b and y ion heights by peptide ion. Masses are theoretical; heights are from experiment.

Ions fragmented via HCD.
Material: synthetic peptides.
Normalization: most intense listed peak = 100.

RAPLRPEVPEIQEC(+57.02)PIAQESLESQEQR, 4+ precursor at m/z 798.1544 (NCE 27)
1) (175.119 9) = y1
2) (303.178 8) = y2
3) (420.247 4) = b11³⁺
4) (432.220 10) = y3
5) (460.277 7) = b8²⁺
6) (462.933 7) = b12³⁺
7) (505.947 6) = b13³⁺
8) (559.291 7) = b14³⁺
9) (560.279 8) = y4
10) (573.325 14) = b10²⁺
11) (591.642 5) = b15³⁺
12) (617.289 2) = y10²⁺
13) (629.337 10) = b16³⁺
14) (629.867 19) = b11²⁺
15) (647.311 29) = y5
16) (653.016 3) = b17³⁺
17) (693.896 23) = b12²⁺
18) (695.702 3) = b18³⁺
19) (738.716 6) = b19³⁺
20) (757.876 8) = y13²⁺
21) (758.418 44) = b13²⁺
22) (776.353 33) = y6
23) (838.433 100) = b14²⁺
24) (889.437 15) = y7
25) (943.501 40) = b16²⁺
26) (976.469 30) = y8
27) (979.020 34) = b17²⁺
28) (1043.049 10) = b18²⁺
29) (1087.505 3) = y18²⁺
30) (1105.512 20) = y9
31) (1107.570 8) = b19²⁺
32) (1151.086 3) = b20²⁺
33) (1233.571 15) = y10
34) (1304.608 16) = y11
35) (1514.745 3) = y13

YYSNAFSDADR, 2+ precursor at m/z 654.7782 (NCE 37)
1) (175.119 85) = y1
2) (290.146 7) = y2
3) (327.134 27) = b2
4) (361.183 88) = y3
5) (414.166 6) = b3
6) (476.210 15) = y4
7) (528.209 3) = b4
8) (563.242 53) = y5
9) (599.246 3) = b5
10) (710.310 61) = y6
11) (781.348 37) = y7
12) (895.390 26) = y8
13) (948.373 1) = b8
14) (982.422 100) = y9
15) (1145.486 12) = y10

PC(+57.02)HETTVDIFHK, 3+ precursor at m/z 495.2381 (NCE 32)
1) (147.113 37) = y1
2) (258.091 11) = b2
3) (262.600 20) = b4²⁺
4) (272.666 4) = y4²⁺
5) (284.172 53) = y2
6) (313.124 40) = b5²⁺
7) (330.179 8) = y5²⁺
8) (363.647 23) = b6²⁺
9) (379.713 9) = y6²⁺
10) (395.150 23) = b3
11) (430.237 5) = y7²⁺
12) (431.240 39) = y3
13) (470.695 24) = b8²⁺
14) (524.192 25) = b4
15) (544.324 32) = y4
16) (613.812 6) = y10²⁺
17) (625.240 16) = b5
18) (659.351 100) = y5
19) (693.827 10) = y11²⁺
20) (726.288 32) = b6
21) (758.420 31) = y6
22) (859.467 16) = y7
23) (940.383 13) = b8
24) (960.515 5) = y8
25) (1053.467 3) = b9

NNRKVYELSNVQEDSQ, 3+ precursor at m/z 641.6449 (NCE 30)
1) (147.076 100) = y1
2) (234.108 71) = y2
3) (349.135 8) = y3
4) (385.194 5) = b3
5) (452.735 6) = b7²⁺
6) (478.178 8) = y4
7) (509.277 10) = b8²⁺
8) (513.289 5) = b4
9) (552.793 8) = b9²⁺
10) (609.815 50) = b10²⁺
11) (612.358 11) = b5
12) (659.349 54) = b11²⁺
13) (723.378 44) = b12²⁺
14) (775.421 9) = b6
15) (787.900 24) = b13²⁺
16) (845.413 57) = b14²⁺
17) (888.929 20) = b15²⁺
18) (904.464 13) = b7
19) (1017.548 10) = b8
20) (1104.580 6) = b9
21) (1317.691 8) = b11

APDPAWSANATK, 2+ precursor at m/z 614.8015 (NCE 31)
1) (147.113 9) = y1
2) (169.097 33) = b2
3) (248.160 7) = y2
4) (284.124 57) = b3
5) (319.198 5) = y3
6) (381.177 9) = b4
7) (389.198 1) = y7²⁺
8) (433.241 10) = y4
9) (452.214 8) = b5
10) (473.243 68) = y9²⁺
11) (504.278 12) = y5
12) (530.757 6) = y10²⁺
13) (579.283 17) = y11²⁺
14) (591.310 42) = y6
15) (638.293 5) = b6
16) (725.325 2) = b7
17) (777.389 52) = y7
18) (796.362 4) = b8
19) (848.426 30) = y8
20) (910.405 3) = b9
21) (945.479 100) = y9
22) (981.442 2) = b10
23) (1060.506 36) = y10
24) (1157.559 3) = y11

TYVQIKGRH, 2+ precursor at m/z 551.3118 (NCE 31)
1) (156.077 28) = y1
2) (265.118 100) = b2
3) (364.187 28) = b3
4) (369.199 33) = y3
5) (369.722 28) = y6²⁺
6) (419.256 94) = y7²⁺
7) (473.777 11) = b8²⁺
8) (492.245 22) = b4
9) (497.294 56) = y4
10) (610.378 50) = y5
11) (738.437 72) = y6
12) (837.505 50) = y7
13) (946.547 17) = b8